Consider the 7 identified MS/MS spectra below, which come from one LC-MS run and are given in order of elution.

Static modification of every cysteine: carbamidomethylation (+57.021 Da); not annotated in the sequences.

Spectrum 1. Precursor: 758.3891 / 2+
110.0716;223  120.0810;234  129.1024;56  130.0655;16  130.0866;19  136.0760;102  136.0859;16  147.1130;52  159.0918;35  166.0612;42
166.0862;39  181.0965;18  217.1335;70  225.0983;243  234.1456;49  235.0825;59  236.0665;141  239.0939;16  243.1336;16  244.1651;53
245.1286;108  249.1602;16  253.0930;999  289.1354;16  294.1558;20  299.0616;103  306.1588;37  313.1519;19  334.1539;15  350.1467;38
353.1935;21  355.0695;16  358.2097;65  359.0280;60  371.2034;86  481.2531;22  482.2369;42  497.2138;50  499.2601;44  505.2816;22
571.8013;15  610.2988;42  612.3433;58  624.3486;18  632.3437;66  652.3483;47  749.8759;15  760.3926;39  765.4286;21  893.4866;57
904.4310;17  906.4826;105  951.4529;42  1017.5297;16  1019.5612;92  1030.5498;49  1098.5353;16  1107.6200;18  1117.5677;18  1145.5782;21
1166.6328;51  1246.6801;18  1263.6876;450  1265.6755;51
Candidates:
1. DHPFLFFIQHSK: high, 99%
PTMs: none
Formula: C74H102N18O17
Precursor error: -2.2 ppm
Matched intensity: 76%
Protein: Serpin B6 (SERPINB6, P35237)
Fragment assignments:
110.0716;223 [imm H]  120.0810;234 [imm F]  129.1024;56 [y_1-H2O+]  130.0655;16 [unassigned]  130.0866;19 [y_1-NH3+]  136.0760;102 [unassigned]  136.0859;16 [unassigned]  147.1130;52 [y_1+]  159.0918;35 [unassigned]  166.0612;42 [unassigned]
166.0862;39 [unassigned]  181.0965;18 [unassigned]  217.1335;70 [PF-CO internal]  225.0983;243 [a_2+]  234.1456;49 [y_2+]  235.0825;59 [b_2-H2O+]  236.0665;141 [unassigned]  239.0939;16 [unassigned]  243.1336;16 [unassigned]  244.1651;53 [unassigned]
245.1286;108 [PF internal]  249.1602;16 [unassigned]  253.0930;999 [b_2+]  289.1354;16 [unassigned]  294.1558;20 [unassigned]  299.0616;103 [unassigned]  306.1588;37 [unassigned]  313.1519;19 [unassigned]  334.1539;15 [unassigned]  350.1467;38 [b_3+]
353.1935;21 [y_3-H2O+]  355.0695;16 [unassigned]  358.2097;65 [PFL internal]  359.0280;60 [unassigned]  371.2034;86 [y_3+]  481.2531;22 [y_4-H2O+]  482.2369;42 [y_4-NH3+]  497.2138;50 [b_4+]  499.2601;44 [y_4+]  505.2816;22 [PFLF internal]
571.8013;15 [unassigned]  610.2988;42 [b_5+]  612.3433;58 [y_5+]  624.3486;18 [unassigned]  632.3437;66 [y_10++]  652.3483;47 [PFLFF internal]  749.8759;15 [precursor-NH3++]  760.3926;39 [unassigned]  765.4286;21 [PFLFFI internal]  893.4866;57 [unassigned]
904.4310;17 [b_7+]  906.4826;105 [y_7+]  951.4529;42 [unassigned]  1017.5297;16 [b_8+]  1019.5612;92 [y_8+]  1030.5498;49 [unassigned]  1098.5353;16 [unassigned]  1107.6200;18 [unassigned]  1117.5677;18 [unassigned]  1145.5782;21 [b_9+]
1166.6328;51 [y_9+]  1246.6801;18 [unassigned]  1263.6876;450 [y_10+]  1265.6755;51 [unassigned]

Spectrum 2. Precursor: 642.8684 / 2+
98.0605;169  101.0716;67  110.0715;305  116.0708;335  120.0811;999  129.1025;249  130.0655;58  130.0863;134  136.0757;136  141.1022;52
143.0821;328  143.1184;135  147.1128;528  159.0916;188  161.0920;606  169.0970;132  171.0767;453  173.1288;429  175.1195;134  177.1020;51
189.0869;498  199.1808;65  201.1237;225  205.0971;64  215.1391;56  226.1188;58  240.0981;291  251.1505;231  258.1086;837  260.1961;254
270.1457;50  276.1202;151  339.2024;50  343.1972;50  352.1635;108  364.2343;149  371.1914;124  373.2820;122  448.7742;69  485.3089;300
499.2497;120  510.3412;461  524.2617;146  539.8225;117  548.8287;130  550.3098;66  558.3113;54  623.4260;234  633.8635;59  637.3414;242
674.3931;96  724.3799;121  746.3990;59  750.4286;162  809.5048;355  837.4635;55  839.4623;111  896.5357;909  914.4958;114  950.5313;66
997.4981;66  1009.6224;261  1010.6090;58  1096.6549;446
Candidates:
1. STSLSWIHLLK: high, 99%
PTMs: none
Formula: C60H97N15O16
Precursor error: -1.2 ppm
Matched intensity: 63%
Protein: TBC1 domain family member 23 (TBC1D23, Q9NUY8)
Fragment assignments:
98.0605;169 [unassigned]  101.0716;67 [unassigned]  110.0715;305 [imm H]  116.0708;335 [unassigned]  120.0811;999 [unassigned]  129.1025;249 [y_1-H2O+]  130.0655;58 [unassigned]  130.0863;134 [y_1-NH3+]  136.0757;136 [unassigned]  141.1022;52 [unassigned]
143.0821;328 [unassigned]  143.1184;135 [unassigned]  147.1128;528 [y_1+]  159.0916;188 [imm W]  161.0920;606 [a_2+]  169.0970;132 [unassigned]  171.0767;453 [b_2-H2O+]  173.1288;429 [SL-CO internal]  175.1195;134 [unassigned]  177.1020;51 [unassigned]
189.0869;498 [b_2+]  199.1808;65 [unassigned]  201.1237;225 [SL internal]  205.0971;64 [unassigned]  215.1391;56 [unassigned]  226.1188;58 [unassigned]  240.0981;291 [unassigned]  251.1505;231 [IH internal]  258.1086;837 [b_3-H2O+]  260.1961;254 [y_2+]
270.1457;50 [unassigned]  276.1202;151 [b_3+]  339.2024;50 [unassigned]  343.1972;50 [unassigned]  352.1635;108 [unassigned]  364.2343;149 [IHL internal]  371.1914;124 [b_4-H2O+]  373.2820;122 [y_3+]  448.7742;69 [y_7++]  485.3089;300 [unassigned]
499.2497;120 [unassigned]  510.3412;461 [y_4+]  524.2617;146 [SWIH internal]  539.8225;117 [y_9-H2O++]  548.8287;130 [y_9++]  550.3098;66 [unassigned]  558.3113;54 [unassigned]  623.4260;234 [y_5+]  633.8635;59 [precursor-H2O++]  637.3414;242 [unassigned]
674.3931;96 [unassigned]  724.3799;121 [unassigned]  746.3990;59 [unassigned]  750.4286;162 [unassigned]  809.5048;355 [y_6+]  837.4635;55 [unassigned]  839.4623;111 [unassigned]  896.5357;909 [y_7+]  914.4958;114 [unassigned]  950.5313;66 [unassigned]
997.4981;66 [unassigned]  1009.6224;261 [y_8+]  1010.6090;58 [unassigned]  1096.6549;446 [y_9+]

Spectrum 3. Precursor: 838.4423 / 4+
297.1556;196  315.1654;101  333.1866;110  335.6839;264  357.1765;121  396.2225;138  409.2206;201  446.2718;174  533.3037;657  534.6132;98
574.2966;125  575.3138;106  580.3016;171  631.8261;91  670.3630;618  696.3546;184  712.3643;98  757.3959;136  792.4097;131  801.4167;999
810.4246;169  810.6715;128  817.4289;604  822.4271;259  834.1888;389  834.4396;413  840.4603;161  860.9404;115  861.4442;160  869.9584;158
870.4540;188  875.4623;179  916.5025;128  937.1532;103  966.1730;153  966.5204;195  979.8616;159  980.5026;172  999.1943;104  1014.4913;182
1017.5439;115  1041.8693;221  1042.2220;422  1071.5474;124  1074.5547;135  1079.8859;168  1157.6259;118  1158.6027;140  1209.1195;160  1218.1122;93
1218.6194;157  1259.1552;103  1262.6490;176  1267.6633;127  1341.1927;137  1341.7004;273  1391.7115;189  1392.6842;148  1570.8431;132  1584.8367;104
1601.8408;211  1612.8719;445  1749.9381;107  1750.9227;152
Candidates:
1. [Acetyl]-LNSVQSSERPLFLVHPIEGSTTVFHSLASR: fairly high, 90%
PTMs: acetylation on the N-terminus
Formula: C149H236N42O46
Precursor error: -0.5 ppm
Matched intensity: 69%
Protein: Fatty acid synthase (FASN, P49327)
Fragment assignments:
297.1556;196 [SVQ-H2O internal]  315.1654;101 [SVQ internal]  333.1866;110 [y_3+]  335.6839;264 [y_6++]  357.1765;121 [b_3+]  396.2225;138 [unassigned]  409.2206;201 [y_7++]  446.2718;174 [y_4+]  533.3037;657 [y_5+]  534.6132;98 [y_15+++]
574.2966;125 [unassigned]  575.3138;106 [unassigned]  580.3016;171 [y_16+++]  631.8261;91 [y_12++]  670.3630;618 [y_6+]  696.3546;184 [y_13++]  712.3643;98 [unassigned]  757.3959;136 [b_13++]  792.4097;131 [y_15-H2O++]  801.4167;999 [y_15++]
810.4246;169 [unassigned]  810.6715;128 [unassigned]  817.4289;604 [y_7+]  822.4271;259 [unassigned]  834.1888;389 [precursor-NH3++++]  834.4396;413 [precursor-NH3++++ isotope]  840.4603;161 [unassigned]  860.9404;115 [y_16-H2O++]  861.4442;160 [y_16-NH3++]  869.9584;158 [y_16++]
870.4540;188 [y_16++ isotope]  875.4623;179 [b_15++]  916.5025;128 [y_8+]  937.1532;103 [unassigned]  966.1730;153 [unassigned]  966.5204;195 [unassigned]  979.8616;159 [unassigned]  980.5026;172 [unassigned]  999.1943;104 [unassigned]  1014.4913;182 [unassigned]
1017.5439;115 [y_9+]  1041.8693;221 [unassigned]  1042.2220;422 [unassigned]  1071.5474;124 [unassigned]  1074.5547;135 [unassigned]  1079.8859;168 [unassigned]  1157.6259;118 [unassigned]  1158.6027;140 [b_21-H2O++]  1209.1195;160 [b_22-H2O++]  1218.1122;93 [b_22++]
1218.6194;157 [b_22++ isotope]  1259.1552;103 [b_23-NH3++]  1262.6490;176 [y_12+]  1267.6633;127 [b_23++]  1341.1927;137 [b_24++]  1341.7004;273 [b_24++ isotope]  1391.7115;189 [y_13+]  1392.6842;148 [unassigned]  1570.8431;132 [unassigned]  1584.8367;104 [unassigned]
1601.8408;211 [y_15+]  1612.8719;445 [b_14+]  1749.9381;107 [b_15+]  1750.9227;152 [unassigned]

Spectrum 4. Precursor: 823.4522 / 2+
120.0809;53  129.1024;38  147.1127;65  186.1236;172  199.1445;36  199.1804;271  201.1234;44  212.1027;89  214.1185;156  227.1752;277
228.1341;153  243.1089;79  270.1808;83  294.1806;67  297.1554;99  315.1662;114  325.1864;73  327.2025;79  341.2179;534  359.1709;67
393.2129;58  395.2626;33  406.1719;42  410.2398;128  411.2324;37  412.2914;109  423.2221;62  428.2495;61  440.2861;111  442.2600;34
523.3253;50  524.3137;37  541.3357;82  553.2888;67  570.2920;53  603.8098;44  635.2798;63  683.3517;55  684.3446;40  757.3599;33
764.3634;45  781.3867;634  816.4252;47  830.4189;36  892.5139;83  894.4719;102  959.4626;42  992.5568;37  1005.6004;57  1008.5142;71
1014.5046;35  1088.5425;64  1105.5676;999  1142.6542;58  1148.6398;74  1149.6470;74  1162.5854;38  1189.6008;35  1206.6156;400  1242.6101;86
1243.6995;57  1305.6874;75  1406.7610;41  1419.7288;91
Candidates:
1. ILNVTPNLPNFFEK: high, 98%
PTMs: none
Formula: C78H120N18O21
Precursor error: +1.4 ppm
Matched intensity: 79%
Protein: Dual specificity protein phosphatase 9 (DUSP9, Q99956)
Fragment assignments:
120.0809;53 [imm F]  129.1024;38 [y_1-H2O+]  147.1127;65 [y_1+]  186.1236;172 [NV-CO internal]  199.1445;36 [unassigned]  199.1804;271 [a_2+]  201.1234;44 [VT internal]  212.1027;89 [PN internal]  214.1185;156 [NV internal]  227.1752;277 [b_2+]
228.1341;153 [LN internal]  243.1089;79 [unassigned]  270.1808;83 [unassigned]  294.1806;67 [unassigned]  297.1554;99 [NVT-H2O internal]  315.1662;114 [NVT internal]  325.1864;73 [PNL internal]  327.2025;79 [LNV internal]  341.2179;534 [b_3+]  359.1709;67 [PNF internal]
393.2129;58 [unassigned]  395.2626;33 [unassigned]  406.1719;42 [unassigned]  410.2398;128 [unassigned]  411.2324;37 [unassigned]  412.2914;109 [a_4+]  423.2221;62 [y_3+]  428.2495;61 [LNVT internal]  440.2861;111 [b_4+]  442.2600;34 [unassigned]
523.3253;50 [b_5-H2O+]  524.3137;37 [unassigned]  541.3357;82 [b_5+]  553.2888;67 [y_9++]  570.2920;53 [y_4+]  603.8098;44 [y_10++]  635.2798;63 [PNFFE internal]  683.3517;55 [PNLPNF internal]  684.3446;40 [unassigned]  757.3599;33 [unassigned]
764.3634;45 [y_6-NH3+]  781.3867;634 [y_6+]  816.4252;47 [unassigned]  830.4189;36 [unassigned]  892.5139;83 [unassigned]  894.4719;102 [y_7+]  959.4626;42 [unassigned]  992.5568;37 [unassigned]  1005.6004;57 [unassigned]  1008.5142;71 [y_8+]
1014.5046;35 [unassigned]  1088.5425;64 [y_9-NH3+]  1105.5676;999 [y_9+]  1142.6542;58 [unassigned]  1148.6398;74 [unassigned]  1149.6470;74 [unassigned]  1162.5854;38 [unassigned]  1189.6008;35 [unassigned]  1206.6156;400 [y_10+]  1242.6101;86 [unassigned]
1243.6995;57 [unassigned]  1305.6874;75 [y_11+]  1406.7610;41 [unassigned]  1419.7288;91 [y_12+]

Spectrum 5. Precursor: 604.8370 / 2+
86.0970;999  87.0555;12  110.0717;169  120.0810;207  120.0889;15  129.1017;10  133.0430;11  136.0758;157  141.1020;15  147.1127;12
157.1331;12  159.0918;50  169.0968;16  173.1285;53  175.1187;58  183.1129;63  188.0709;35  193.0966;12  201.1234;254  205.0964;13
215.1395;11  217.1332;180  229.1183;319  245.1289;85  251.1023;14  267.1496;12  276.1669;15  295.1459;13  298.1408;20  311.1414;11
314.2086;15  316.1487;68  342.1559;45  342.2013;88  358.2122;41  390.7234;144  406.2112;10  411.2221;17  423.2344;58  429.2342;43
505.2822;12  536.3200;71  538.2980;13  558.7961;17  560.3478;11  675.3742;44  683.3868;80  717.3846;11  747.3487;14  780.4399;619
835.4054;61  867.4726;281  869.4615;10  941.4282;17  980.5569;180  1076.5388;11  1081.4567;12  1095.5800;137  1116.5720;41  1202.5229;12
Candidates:
1. IDLSPFLFTR: high, 99%
PTMs: none
Formula: C58H89N13O15
Precursor error: -0.5 ppm
Matched intensity: 79%
Protein: FAD-dependent oxidoreductase domain-containing protein 1 (FOXRED1, Q96CU9)
Fragment assignments:
86.0970;999 [imm L/I]  87.0555;12 [unassigned]  110.0717;169 [unassigned]  120.0810;207 [imm F]  120.0889;15 [unassigned]  129.1017;10 [unassigned]  133.0430;11 [unassigned]  136.0758;157 [unassigned]  141.1020;15 [unassigned]  147.1127;12 [unassigned]
157.1331;12 [unassigned]  159.0918;50 [unassigned]  169.0968;16 [unassigned]  173.1285;53 [unassigned]  175.1187;58 [y_1+]  183.1129;63 [unassigned]  188.0709;35 [unassigned]  193.0966;12 [unassigned]  201.1234;254 [a_2+]  205.0964;13 [unassigned]
215.1395;11 [unassigned]  217.1332;180 [PF-CO internal]  229.1183;319 [b_2+]  245.1289;85 [PF internal]  251.1023;14 [unassigned]  267.1496;12 [unassigned]  276.1669;15 [y_2+]  295.1459;13 [unassigned]  298.1408;20 [DLS-H2O internal]  311.1414;11 [unassigned]
314.2086;15 [a_3+]  316.1487;68 [DLS internal]  342.1559;45 [unassigned]  342.2013;88 [b_3+]  358.2122;41 [PFL internal]  390.7234;144 [y_6++]  406.2112;10 [y_3-NH3+]  411.2221;17 [b_4-H2O+]  423.2344;58 [y_3+]  429.2342;43 [b_4+]
505.2822;12 [PFLF internal]  536.3200;71 [y_4+]  538.2980;13 [unassigned]  558.7961;17 [unassigned]  560.3478;11 [unassigned]  675.3742;44 [unassigned]  683.3868;80 [y_5+]  717.3846;11 [unassigned]  747.3487;14 [unassigned]  780.4399;619 [y_6+]
835.4054;61 [unassigned]  867.4726;281 [y_7+]  869.4615;10 [unassigned]  941.4282;17 [unassigned]  980.5569;180 [y_8+]  1076.5388;11 [unassigned]  1081.4567;12 [unassigned]  1095.5800;137 [y_9+]  1116.5720;41 [unassigned]  1202.5229;12 [unassigned]

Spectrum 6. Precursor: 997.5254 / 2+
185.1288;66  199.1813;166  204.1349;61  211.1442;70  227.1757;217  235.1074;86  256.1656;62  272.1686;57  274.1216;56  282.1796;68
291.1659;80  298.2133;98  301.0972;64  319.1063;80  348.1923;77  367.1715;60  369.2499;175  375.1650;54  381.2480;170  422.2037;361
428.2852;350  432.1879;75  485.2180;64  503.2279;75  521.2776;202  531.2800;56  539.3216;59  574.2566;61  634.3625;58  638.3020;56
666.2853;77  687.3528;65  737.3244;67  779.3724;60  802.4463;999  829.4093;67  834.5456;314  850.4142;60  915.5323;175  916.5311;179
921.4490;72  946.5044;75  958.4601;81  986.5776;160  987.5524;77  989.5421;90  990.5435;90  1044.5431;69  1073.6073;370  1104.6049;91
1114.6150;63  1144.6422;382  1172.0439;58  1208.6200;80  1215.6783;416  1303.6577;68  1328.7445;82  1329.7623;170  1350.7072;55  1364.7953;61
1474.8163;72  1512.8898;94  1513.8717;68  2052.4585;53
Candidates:
1. YAICSALAASALPALVMSKG: high, 99%
PTMs: only the fixed ones
Formula: C88H148N22O26S2
Precursor error: -0.7 ppm
Matched intensity: 57%
Protein: Large ribosomal subunit protein uL4 (RPL4, P36578)
Fragment assignments:
185.1288;66 [AI internal]  199.1813;166 [unassigned]  204.1349;61 [y_2+]  211.1442;70 [LP internal]  227.1757;217 [unassigned]  235.1074;86 [b_2+]  256.1656;62 [ALA internal]  272.1686;57 [unassigned]  274.1216;56 [IC internal]  282.1796;68 [ALP internal]
291.1659;80 [y_3+]  298.2133;98 [unassigned]  301.0972;64 [CSA-H2O internal]  319.1063;80 [CSA internal]  348.1923;77 [b_3+]  367.1715;60 [unassigned]  369.2499;175 [unassigned]  375.1650;54 [unassigned]  381.2480;170 [PALV internal]  422.2037;361 [y_4+]
428.2852;350 [unassigned]  432.1879;75 [AICS internal]  485.2180;64 [unassigned]  503.2279;75 [unassigned]  521.2776;202 [y_5+]  531.2800;56 [unassigned]  539.3216;59 [unassigned]  574.2566;61 [unassigned]  634.3625;58 [y_6+]  638.3020;56 [unassigned]
666.2853;77 [b_6+]  687.3528;65 [unassigned]  737.3244;67 [unassigned]  779.3724;60 [b_7+]  802.4463;999 [y_8+]  829.4093;67 [unassigned]  834.5456;314 [unassigned]  850.4142;60 [b_8+]  915.5323;175 [y_9+]  916.5311;179 [y_9+ isotope]
921.4490;72 [b_9+]  946.5044;75 [unassigned]  958.4601;81 [unassigned]  986.5776;160 [y_10+]  987.5524;77 [unassigned]  989.5421;90 [unassigned]  990.5435;90 [unassigned]  1044.5431;69 [unassigned]  1073.6073;370 [y_11+]  1104.6049;91 [unassigned]
1114.6150;63 [unassigned]  1144.6422;382 [y_12+]  1172.0439;58 [unassigned]  1208.6200;80 [unassigned]  1215.6783;416 [y_13+]  1303.6577;68 [unassigned]  1328.7445;82 [y_14+]  1329.7623;170 [unassigned]  1350.7072;55 [unassigned]  1364.7953;61 [unassigned]
1474.8163;72 [unassigned]  1512.8898;94 [unassigned]  1513.8717;68 [unassigned]  2052.4585;53 [unassigned]

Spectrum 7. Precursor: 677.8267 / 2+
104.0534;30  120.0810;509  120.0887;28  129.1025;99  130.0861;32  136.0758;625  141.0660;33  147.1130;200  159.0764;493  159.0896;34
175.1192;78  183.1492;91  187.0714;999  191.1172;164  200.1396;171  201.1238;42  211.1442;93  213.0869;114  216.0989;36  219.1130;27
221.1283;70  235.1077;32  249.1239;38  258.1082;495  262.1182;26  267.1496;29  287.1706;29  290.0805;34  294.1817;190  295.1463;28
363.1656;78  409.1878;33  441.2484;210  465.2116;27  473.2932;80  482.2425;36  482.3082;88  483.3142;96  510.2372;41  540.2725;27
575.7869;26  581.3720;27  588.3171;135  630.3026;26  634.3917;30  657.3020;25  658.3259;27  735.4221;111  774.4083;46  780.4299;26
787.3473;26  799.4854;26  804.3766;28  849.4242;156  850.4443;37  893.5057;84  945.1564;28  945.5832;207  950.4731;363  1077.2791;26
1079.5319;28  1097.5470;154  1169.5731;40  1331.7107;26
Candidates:
1. DAAFTNFFFFK: high, 99%
PTMs: none
Formula: C69H87N13O16
Precursor error: -0.4 ppm
Matched intensity: 64%
Protein: Protein O-glucosyltransferase 2 (POGLUT2, Q6UW63)
Fragment assignments:
104.0534;30 [unassigned]  120.0810;509 [imm F]  120.0887;28 [unassigned]  129.1025;99 [y_1-H2O+]  130.0861;32 [y_1-NH3+]  136.0758;625 [unassigned]  141.0660;33 [unassigned]  147.1130;200 [y_1+]  159.0764;493 [a_2+]  159.0896;34 [unassigned]
175.1192;78 [unassigned]  183.1492;91 [unassigned]  187.0714;999 [b_2+]  191.1172;164 [AF-CO internal]  200.1396;171 [unassigned]  201.1238;42 [unassigned]  211.1442;93 [unassigned]  213.0869;114 [unassigned]  216.0989;36 [TN internal]  219.1130;27 [AF internal]
221.1283;70 [FT-CO internal]  235.1077;32 [unassigned]  249.1239;38 [FT internal]  258.1082;495 [b_3+]  262.1182;26 [NF internal]  267.1496;29 [FF-CO internal]  287.1706;29 [unassigned]  290.0805;34 [unassigned]  294.1817;190 [y_2+]  295.1463;28 [FF internal]
363.1656;78 [FTN internal]  409.1878;33 [NFF internal]  441.2484;210 [y_3+]  465.2116;27 [unassigned]  473.2932;80 [unassigned]  482.2425;36 [unassigned]  482.3082;88 [unassigned]  483.3142;96 [unassigned]  510.2372;41 [FTNF internal]  540.2725;27 [y_8-H2O++]
575.7869;26 [y_9-H2O++]  581.3720;27 [unassigned]  588.3171;135 [y_4+]  630.3026;26 [unassigned]  634.3917;30 [unassigned]  657.3020;25 [unassigned]  658.3259;27 [unassigned]  735.4221;111 [unassigned]  774.4083;46 [unassigned]  780.4299;26 [unassigned]
787.3473;26 [unassigned]  799.4854;26 [unassigned]  804.3766;28 [unassigned]  849.4242;156 [y_6+]  850.4443;37 [unassigned]  893.5057;84 [unassigned]  945.1564;28 [unassigned]  945.5832;207 [unassigned]  950.4731;363 [y_7+]  1077.2791;26 [unassigned]
1079.5319;28 [y_8-H2O+]  1097.5470;154 [y_8+]  1169.5731;40 [unassigned]  1331.7107;26 [unassigned]

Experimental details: Source organism: Homo sapiens. Recorded for this sample: run type: fraction series; strain: Hep3B; material: cells; health: hepatocellular carcinoma; method: Q Exactive, data-dependent LC-MS/MS; fraction: fraction 19. The fragments were produced by HCD.